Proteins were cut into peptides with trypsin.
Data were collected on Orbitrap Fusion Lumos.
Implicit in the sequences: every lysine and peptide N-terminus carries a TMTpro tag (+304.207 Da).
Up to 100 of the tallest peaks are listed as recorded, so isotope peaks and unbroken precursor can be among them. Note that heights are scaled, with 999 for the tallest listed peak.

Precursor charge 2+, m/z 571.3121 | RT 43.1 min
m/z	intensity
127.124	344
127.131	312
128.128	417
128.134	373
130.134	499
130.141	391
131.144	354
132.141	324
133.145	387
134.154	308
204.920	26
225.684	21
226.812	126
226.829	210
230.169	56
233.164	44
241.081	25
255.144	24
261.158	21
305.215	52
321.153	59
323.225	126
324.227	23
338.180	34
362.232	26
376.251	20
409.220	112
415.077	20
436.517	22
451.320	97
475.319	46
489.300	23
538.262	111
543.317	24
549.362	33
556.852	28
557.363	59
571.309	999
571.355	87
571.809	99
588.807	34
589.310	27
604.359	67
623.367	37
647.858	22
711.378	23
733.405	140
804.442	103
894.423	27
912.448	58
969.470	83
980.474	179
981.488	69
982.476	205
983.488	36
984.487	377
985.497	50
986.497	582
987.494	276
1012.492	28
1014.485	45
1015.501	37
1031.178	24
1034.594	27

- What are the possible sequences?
  GIEEAYR - firm

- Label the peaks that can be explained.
  338.18	y2
409.22	y3
538.26	y4
362.23	b1
475.32	b2
604.36	b3
733.41	b4
804.44	b5
321.15	y2-17
571.31	parent(2+)
305.22	intact tag
127.12	tag reporter
127.13	tag reporter
128.13	tag reporter
128.13	tag reporter
130.13	tag reporter
130.14	tag reporter
131.14	tag reporter
132.14	tag reporter
133.15	tag reporter
134.15	tag reporter
571.81	parent(2+) 13C

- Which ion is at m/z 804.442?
  The ion b5 accounts for m/z 804.442: the first 5 residues (GIEEA), charge 1+.

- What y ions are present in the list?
  y2, y3 and y4.

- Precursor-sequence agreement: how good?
  Taking 571.3123 as the calculated m/z, the error equals -0.3 ppm.